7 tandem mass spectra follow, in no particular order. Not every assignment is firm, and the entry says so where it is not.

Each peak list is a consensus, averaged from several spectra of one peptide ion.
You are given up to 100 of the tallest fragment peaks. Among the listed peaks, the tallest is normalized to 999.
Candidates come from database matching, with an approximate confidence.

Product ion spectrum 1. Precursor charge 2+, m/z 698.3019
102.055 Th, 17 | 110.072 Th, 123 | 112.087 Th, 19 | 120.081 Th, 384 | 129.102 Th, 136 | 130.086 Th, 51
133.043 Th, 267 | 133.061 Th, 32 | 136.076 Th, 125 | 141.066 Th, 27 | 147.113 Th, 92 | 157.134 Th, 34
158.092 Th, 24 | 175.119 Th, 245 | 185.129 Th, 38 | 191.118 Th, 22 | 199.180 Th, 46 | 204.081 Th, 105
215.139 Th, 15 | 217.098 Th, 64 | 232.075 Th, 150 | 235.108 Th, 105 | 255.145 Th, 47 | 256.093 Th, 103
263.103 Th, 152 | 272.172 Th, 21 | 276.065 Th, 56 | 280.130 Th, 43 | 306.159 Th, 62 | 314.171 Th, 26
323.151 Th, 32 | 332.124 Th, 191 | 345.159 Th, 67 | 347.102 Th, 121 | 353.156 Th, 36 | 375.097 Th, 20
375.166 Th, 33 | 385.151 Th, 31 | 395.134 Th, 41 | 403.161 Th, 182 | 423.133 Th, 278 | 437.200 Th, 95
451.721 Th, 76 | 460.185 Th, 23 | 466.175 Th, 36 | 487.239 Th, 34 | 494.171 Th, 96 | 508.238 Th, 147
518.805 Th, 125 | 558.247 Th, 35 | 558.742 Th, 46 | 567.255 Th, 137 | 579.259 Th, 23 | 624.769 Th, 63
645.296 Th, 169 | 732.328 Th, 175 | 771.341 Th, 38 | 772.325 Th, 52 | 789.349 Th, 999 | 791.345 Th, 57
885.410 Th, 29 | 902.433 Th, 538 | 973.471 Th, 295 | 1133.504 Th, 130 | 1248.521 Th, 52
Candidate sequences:
1) FDC[Carbamidomethyl]ALGSHAMMR (almost certain, 99%)
Theoretical neutral mass: 1394.5893 Da
Backbone bonds with an ion: 11 of 11
Assignments: {"y7": 789.349, "y8": 902.433, "Imm-F": 120.081, "y9": 973.471, "b3": 423.133, "Imm-C(cam)": 133.043, "y1": 175.119, "y6": 732.328, "y5": 645.296, "b2": 263.103, "internal-C[Carbamidomethyl]A": 232.075, "y4": 508.238, "y10^2": 567.255, "y10": 1133.504, "Imm-H": 110.072, "internal-DC[Carbamidomethyl]A": 347.102, "internal-C[Carbamidomethyl]A-CO": 204.081, "a2": 235.108, "b4": 494.171, "y3": 437.200, "y8^2": 451.721, "internal-C[Carbamidomethyl]AL": 345.159, "y11^2": 624.769, "y2": 306.159, "internal-DC[Carbamidomethyl]": 276.065, "y11": 1248.521, "y7-NH3": 772.325, "y10-NH3^2": 558.742, "a3": 395.134, "internal-AL": 185.129, "y7-H2O": 771.341, "internal-GSHA": 353.156, "a4": 466.175, "y10-H2O^2": 558.247, "internal-AL-CO": 157.134, "y9^2": 487.239, "y8-NH3": 885.410, "y1-NH3": 158.092, "internal-DC[Carbamidomethyl]AL": 460.185, "Imm-R-NH3": 112.087}

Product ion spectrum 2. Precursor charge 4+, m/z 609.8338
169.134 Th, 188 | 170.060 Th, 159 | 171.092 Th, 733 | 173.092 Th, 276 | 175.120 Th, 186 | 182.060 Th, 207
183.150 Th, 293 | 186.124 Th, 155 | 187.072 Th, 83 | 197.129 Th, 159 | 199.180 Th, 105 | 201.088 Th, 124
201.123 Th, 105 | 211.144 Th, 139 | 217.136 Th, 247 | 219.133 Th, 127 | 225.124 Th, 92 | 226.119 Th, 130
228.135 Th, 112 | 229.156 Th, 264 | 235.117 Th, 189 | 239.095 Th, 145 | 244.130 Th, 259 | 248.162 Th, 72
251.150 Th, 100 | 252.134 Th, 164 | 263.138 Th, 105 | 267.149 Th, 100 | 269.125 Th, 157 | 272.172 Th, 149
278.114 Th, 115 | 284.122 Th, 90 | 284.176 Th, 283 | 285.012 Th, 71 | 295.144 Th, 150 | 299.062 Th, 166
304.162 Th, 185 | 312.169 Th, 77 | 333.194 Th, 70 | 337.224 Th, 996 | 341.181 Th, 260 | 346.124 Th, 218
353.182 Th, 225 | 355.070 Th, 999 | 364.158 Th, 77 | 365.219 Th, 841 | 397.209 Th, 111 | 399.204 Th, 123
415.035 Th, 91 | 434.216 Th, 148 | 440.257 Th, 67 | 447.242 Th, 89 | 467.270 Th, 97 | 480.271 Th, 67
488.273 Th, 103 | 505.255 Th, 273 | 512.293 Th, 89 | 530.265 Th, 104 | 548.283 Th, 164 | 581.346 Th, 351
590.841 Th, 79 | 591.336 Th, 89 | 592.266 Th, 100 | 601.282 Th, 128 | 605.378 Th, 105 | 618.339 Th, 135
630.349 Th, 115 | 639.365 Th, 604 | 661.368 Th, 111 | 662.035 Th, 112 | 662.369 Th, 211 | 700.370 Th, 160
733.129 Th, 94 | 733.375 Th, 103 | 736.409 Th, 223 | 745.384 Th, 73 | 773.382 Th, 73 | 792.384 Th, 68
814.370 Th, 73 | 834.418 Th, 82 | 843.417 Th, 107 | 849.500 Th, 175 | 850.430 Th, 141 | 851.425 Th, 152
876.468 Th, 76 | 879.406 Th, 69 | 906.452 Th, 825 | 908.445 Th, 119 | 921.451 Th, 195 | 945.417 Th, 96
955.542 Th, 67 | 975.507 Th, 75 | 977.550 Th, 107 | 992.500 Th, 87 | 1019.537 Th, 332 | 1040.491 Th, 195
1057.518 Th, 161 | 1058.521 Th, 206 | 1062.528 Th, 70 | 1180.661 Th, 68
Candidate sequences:
1) GEDGLAQLYVLPPQSTLTIHVGK (about even, 60%)
Assignments: {"y12^2": 639.365, "y14-H2O^2": 736.409, "b20-H2O^2": 1058.521, "y2-H2O": 186.124, "y12-H2O^2": 630.349, "y11^2 iso1": 591.336, "b2": 187.072, "y11^2": 590.841, "y11": 1180.661, "y4": 440.257, "y9": 955.542}

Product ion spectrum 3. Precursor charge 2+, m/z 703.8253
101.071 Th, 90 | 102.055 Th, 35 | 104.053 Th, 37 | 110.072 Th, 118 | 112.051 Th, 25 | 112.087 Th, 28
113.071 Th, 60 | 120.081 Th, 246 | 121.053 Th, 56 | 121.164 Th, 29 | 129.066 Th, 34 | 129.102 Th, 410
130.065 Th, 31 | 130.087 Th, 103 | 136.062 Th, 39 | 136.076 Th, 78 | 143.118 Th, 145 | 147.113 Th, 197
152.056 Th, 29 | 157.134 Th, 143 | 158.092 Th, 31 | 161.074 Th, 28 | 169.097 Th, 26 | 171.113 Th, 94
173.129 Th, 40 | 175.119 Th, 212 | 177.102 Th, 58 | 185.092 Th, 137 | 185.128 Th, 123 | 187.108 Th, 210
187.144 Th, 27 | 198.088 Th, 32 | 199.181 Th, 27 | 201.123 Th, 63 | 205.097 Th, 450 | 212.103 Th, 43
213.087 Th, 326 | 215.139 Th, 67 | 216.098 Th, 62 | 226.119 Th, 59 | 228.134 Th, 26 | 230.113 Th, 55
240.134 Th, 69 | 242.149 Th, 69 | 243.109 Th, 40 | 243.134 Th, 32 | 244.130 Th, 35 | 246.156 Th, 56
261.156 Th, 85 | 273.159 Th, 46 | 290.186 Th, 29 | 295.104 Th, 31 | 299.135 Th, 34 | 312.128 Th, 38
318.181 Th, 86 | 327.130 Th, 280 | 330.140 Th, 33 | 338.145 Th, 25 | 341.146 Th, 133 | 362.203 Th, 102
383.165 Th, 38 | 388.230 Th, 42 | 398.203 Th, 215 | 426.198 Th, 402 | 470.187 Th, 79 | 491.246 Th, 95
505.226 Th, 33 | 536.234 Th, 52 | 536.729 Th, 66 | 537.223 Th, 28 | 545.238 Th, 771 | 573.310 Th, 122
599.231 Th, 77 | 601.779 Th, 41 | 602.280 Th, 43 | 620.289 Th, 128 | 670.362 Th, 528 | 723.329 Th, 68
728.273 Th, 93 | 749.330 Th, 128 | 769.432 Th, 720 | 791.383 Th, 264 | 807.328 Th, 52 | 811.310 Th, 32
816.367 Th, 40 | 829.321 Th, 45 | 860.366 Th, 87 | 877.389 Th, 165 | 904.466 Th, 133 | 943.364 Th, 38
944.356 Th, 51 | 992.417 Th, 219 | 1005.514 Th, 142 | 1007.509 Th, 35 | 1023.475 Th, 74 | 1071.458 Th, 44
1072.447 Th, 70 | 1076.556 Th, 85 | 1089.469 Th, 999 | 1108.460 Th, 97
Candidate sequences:
1) FGIPDQEEETNK (almost certain, 99%)
Theoretical neutral mass: 1405.6361 Da
Backbone bonds with an ion: 10 of 11
Assignments: {"y9": 1089.469, "y9^2": 545.238, "b2": 205.097, "y1-H2O": 129.102, "Imm-F": 120.081, "y8": 992.417, "y1": 147.113, "y7": 877.389, "internal-PDQ": 341.146, "y6": 749.330, "y5": 620.289, "y1-NH3": 130.087, "y3": 362.203, "y4": 491.246, "internal-PDQEEE": 728.273, "Imm-Q": 101.071, "y7-NH3": 860.366, "b3": 318.181, "y2": 261.156, "internal-PDQE": 470.187, "internal-PDQEE": 599.231, "y9-NH3": 1072.447, "y9-NH3^2": 536.729, "a2": 177.102, "y9-H2O^2": 536.234, "y9-H2O": 1071.458, "y5-H2O": 602.280, "y10^2": 601.779, "Imm-E": 102.055, "y2-NH3": 244.130, "a3": 290.186, "y9-NH3^2 iso1": 537.223}

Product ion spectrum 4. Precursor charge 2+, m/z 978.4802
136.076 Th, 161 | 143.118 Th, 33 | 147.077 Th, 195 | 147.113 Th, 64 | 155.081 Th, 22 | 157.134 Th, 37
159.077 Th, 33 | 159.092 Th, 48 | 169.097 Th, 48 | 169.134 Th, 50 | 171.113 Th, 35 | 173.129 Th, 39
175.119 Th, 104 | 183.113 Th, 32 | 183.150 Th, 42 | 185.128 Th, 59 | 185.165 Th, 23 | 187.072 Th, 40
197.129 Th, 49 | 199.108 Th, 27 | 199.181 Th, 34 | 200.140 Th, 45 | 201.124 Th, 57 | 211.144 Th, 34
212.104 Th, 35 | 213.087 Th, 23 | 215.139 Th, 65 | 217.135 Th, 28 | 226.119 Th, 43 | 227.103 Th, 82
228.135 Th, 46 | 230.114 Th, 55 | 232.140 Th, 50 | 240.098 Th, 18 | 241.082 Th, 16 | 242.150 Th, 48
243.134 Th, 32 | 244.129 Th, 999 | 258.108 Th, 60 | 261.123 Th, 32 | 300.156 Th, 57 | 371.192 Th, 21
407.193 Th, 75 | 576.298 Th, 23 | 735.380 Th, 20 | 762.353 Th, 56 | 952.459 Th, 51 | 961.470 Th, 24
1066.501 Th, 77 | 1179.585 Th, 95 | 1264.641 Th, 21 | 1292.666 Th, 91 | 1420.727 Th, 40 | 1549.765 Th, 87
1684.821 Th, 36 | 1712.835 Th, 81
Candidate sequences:
1) GELMAEALHNLLQEYPQ (almost certain, 99%)
Theoretical neutral mass: 1954.9459 Da
Backbone bonds with an ion: 10 of 16
Assignments: {"y2": 244.129, "y1": 147.077, "Imm-Y": 136.076, "b11": 1179.585, "b12": 1292.666, "b14": 1549.765, "y2-NH3": 227.103, "b15": 1712.835, "b10": 1066.501, "y3": 407.193, "internal-EL-CO": 215.139, "internal-QE": 258.108, "internal-AL": 185.128, "b3": 300.156, "internal-QE-CO": 230.114, "b9": 952.459, "internal-LQ": 242.150, "internal-NL": 228.135, "internal-NL-CO": 200.140, "y2-H2O": 226.119, "b2": 187.072, "b13": 1420.727, "internal-AL-CO": 157.134, "a15": 1684.821, "a2": 159.077, "internal-YP": 261.123, "internal-EL": 243.134, "internal-LQE": 371.192, "internal-QE-H2O": 240.098}

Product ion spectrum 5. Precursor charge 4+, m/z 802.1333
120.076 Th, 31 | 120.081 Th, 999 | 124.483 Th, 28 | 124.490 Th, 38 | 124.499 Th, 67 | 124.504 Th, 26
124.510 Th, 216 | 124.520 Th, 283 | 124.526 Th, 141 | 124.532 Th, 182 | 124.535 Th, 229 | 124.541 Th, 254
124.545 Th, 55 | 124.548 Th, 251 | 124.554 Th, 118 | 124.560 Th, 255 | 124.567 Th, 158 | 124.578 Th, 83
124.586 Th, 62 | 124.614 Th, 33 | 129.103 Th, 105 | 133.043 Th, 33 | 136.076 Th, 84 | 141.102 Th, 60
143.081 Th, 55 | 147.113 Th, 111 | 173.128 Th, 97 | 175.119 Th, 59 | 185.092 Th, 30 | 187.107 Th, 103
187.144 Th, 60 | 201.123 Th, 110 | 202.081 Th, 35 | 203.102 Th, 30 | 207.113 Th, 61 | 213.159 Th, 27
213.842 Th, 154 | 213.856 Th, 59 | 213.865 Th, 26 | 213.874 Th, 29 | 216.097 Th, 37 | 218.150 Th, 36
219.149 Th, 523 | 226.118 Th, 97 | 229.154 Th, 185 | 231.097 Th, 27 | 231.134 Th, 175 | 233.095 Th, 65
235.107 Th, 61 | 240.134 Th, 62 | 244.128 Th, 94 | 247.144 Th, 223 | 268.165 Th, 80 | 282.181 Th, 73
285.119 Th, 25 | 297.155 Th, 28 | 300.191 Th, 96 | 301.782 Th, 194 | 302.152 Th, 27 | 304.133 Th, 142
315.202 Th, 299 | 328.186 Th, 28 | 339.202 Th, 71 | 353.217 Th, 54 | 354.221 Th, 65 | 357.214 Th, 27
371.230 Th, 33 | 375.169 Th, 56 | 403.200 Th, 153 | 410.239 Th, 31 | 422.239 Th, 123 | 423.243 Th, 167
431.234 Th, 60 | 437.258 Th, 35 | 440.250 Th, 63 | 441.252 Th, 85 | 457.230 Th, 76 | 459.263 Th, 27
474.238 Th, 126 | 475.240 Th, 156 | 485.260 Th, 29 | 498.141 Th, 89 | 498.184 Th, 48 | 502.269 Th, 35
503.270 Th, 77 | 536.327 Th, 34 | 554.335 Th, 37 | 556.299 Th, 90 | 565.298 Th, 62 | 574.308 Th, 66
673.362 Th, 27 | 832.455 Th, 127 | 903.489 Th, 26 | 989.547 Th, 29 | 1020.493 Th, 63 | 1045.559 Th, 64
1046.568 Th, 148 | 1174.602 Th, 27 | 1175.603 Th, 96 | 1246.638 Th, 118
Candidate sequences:
1) FVFSNTTEAGISYHAGDKFDDAPAVSYPAK (about even, 60%)
Assignments: {"Imm-F": 120.081, "a2": 219.149, "y3": 315.202, "b2": 247.144, "y8": 832.455, "y1": 147.113, "y2-NH3": 201.123, "y1-H2O": 129.103, "Imm-Y": 136.076, "internal-PAV": 268.165, "internal-APAV": 339.202, "y5": 565.298, "internal-APA": 240.134, "y2": 218.150, "y9": 903.489}

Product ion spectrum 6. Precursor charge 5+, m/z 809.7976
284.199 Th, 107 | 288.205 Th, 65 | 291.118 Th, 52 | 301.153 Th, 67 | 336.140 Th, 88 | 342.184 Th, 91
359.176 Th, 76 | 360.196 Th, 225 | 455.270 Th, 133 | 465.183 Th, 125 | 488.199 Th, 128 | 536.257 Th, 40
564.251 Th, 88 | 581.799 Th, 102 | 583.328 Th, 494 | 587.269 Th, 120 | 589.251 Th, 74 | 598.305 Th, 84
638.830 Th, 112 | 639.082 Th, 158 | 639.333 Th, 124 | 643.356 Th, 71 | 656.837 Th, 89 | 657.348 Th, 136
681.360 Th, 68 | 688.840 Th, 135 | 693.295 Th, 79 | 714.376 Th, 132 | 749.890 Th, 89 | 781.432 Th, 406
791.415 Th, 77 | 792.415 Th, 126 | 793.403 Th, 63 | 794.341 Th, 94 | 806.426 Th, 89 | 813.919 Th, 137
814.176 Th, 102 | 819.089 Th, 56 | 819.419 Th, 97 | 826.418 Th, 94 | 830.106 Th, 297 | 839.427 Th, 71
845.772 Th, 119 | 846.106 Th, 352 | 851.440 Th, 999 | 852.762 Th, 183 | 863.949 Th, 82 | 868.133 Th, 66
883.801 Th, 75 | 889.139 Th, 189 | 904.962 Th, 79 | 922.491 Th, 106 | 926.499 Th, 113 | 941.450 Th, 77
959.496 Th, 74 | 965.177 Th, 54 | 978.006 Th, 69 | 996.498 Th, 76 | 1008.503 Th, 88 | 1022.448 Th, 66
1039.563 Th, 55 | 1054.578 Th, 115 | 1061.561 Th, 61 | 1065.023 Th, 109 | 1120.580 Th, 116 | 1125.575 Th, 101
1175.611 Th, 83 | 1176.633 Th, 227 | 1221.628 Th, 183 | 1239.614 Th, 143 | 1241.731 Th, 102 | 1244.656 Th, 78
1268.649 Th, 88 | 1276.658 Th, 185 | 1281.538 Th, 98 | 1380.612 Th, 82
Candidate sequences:
1) GFMEVETPMMQVIPGGAAARPFITHHNALDLDM[Oxidation]YLR (highly likely, 90%)
Theoretical neutral mass: 4043.9518 Da
Backbone bonds with an ion: 17 of 35
Assignments: {"y23^3": 851.440, "y24^3": 889.139, "y23^2": 1276.658, "y10": 1239.614, "y11-CH4SO^2 iso1": 657.348, "y11^2": 688.840, "internal-PMMQ": 488.199, "b4": 465.183, "internal-PMMQV": 587.269, "y9": 1125.575, "b11": 1281.538, "y22^3 iso1": 819.419, "y6": 826.418, "b7": 794.341, "y11-CH4SO^2": 656.837, "b3": 336.140, "b5": 564.251, "y4": 598.305, "y10-CH4SO": 1175.611, "b12": 1380.612, "b6": 693.295, "y23-CH4SO^2": 1244.656, "y7": 941.450, "internal-MQV": 359.176, "b9": 1022.448, "y2": 288.205, "y9-CH4SO": 1061.561, "y22^3": 819.089, "a5": 536.257}

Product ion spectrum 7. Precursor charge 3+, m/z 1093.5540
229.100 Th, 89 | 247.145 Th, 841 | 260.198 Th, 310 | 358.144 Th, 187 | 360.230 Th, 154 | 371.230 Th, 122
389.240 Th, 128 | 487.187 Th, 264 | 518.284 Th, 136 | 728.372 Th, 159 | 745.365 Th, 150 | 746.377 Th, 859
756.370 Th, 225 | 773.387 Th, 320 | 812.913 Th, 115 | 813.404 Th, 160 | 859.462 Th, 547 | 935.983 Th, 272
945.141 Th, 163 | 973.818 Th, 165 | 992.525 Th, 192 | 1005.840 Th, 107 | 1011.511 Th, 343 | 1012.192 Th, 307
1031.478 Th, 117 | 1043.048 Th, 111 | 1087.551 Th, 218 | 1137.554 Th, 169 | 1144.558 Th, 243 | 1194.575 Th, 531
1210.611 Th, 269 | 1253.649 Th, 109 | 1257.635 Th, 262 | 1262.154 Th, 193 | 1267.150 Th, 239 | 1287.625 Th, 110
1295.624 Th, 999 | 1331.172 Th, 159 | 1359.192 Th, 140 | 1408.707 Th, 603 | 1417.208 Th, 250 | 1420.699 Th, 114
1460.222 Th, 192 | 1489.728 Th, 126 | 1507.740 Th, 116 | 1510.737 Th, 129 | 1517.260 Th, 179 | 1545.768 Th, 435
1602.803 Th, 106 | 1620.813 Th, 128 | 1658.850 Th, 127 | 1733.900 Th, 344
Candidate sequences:
1) FVLSN[Deamidated]GHGSMLIYSLLHLTGYDLPMEELK (almost certain, 99%)
Theoretical neutral mass: 3277.6403 Da
Backbone bonds with an ion: 19 of 28
Assignments: {"y11": 1295.624, "y6": 746.377, "b2": 247.145, "y12": 1408.707, "y7": 859.462, "y10": 1194.575, "y13": 1545.768, "b16": 1733.900, "y17^2": 1011.511, "y13^2": 773.387, "y2": 260.198, "b17^2": 935.983, "b22^2": 1210.611, "internal-PMEE": 487.187, "b12": 1257.635, "b11": 1144.558, "b23^2": 1267.150, "b7": 756.370, "p-H2O^3": 1087.551, "y22^2": 1262.154, "y26^2": 1460.222, "b18^2": 992.525, "internal-PME": 358.144, "y9": 1137.554, "y26^3": 973.818, "y6-H2O": 728.372, "b3": 360.230, "b14-H2O^2": 745.365, "y24^2": 1359.192, "y4": 518.284, "b15": 1620.813, "y3": 389.240, "y14": 1658.850, "b14-H2O": 1489.728, "y3-H2O": 371.230, "b14": 1507.740, "b13": 1420.699, "b19^2": 1043.048, "y22-NH3^2": 1253.649, "b15-H2O": 1602.803, "internal-PM": 229.100}

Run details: Biological source: Escherichia coli. These are HCD spectra.